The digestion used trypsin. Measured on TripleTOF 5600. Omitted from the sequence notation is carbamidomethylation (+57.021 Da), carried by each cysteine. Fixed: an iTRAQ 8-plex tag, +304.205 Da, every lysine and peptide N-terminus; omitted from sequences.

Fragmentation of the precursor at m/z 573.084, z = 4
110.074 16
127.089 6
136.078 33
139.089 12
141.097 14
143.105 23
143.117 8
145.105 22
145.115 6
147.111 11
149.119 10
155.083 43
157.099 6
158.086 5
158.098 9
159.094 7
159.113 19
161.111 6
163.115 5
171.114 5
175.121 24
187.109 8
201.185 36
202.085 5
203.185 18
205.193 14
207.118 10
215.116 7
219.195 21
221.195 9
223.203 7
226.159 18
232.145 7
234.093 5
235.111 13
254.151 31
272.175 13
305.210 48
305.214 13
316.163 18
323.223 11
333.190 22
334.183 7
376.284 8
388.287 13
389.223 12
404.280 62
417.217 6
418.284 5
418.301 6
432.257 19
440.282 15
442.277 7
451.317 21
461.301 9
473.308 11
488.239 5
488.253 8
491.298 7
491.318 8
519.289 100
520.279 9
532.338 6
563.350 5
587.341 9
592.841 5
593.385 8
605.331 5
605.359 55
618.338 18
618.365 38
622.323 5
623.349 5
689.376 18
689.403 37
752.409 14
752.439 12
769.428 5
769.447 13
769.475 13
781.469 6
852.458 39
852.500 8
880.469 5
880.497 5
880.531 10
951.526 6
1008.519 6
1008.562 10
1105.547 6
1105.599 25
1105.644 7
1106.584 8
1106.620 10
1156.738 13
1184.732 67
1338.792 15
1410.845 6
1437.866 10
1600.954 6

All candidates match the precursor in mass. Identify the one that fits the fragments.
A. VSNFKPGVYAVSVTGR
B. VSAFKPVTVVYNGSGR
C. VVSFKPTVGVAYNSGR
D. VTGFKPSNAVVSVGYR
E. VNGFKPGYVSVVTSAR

VSNFKPGVYAVSVTGR, listed as A. Counting the matched b and y ions gives 20 for A, 5 for B, 3 for C, 2 for D and 3 for E.

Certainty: very high, 99%
Assigned peaks:
127.089  internal PG-CO
136.078  imm Y
143.117  internal AV-CO
155.083  internal PG
157.099  internal GV
159.113  internal VS-CO
171.114  internal AV
175.121  y1
187.109  internal VS
202.085  internal SN
215.116  y2-NH3
232.145  y2
235.111  internal YA
254.151  internal PGV
305.214  intact tag
316.163  y3-NH3
333.190  y3
376.284  a1
404.280  b1
417.217  internal PGVY
432.257  y4
473.308  b2-H2O
488.253  internal PGVYA
491.318  b2
519.289  y5
587.341  b3-H2O
605.359  b3
618.365  y6
689.403  y7
752.439  b4
769.447  y12++
852.458  y8
951.526  y9
1008.562  y10
1105.599  y11
1156.738  a5
1184.732  b5
1338.792  b7
1437.866  b8
1600.954  b9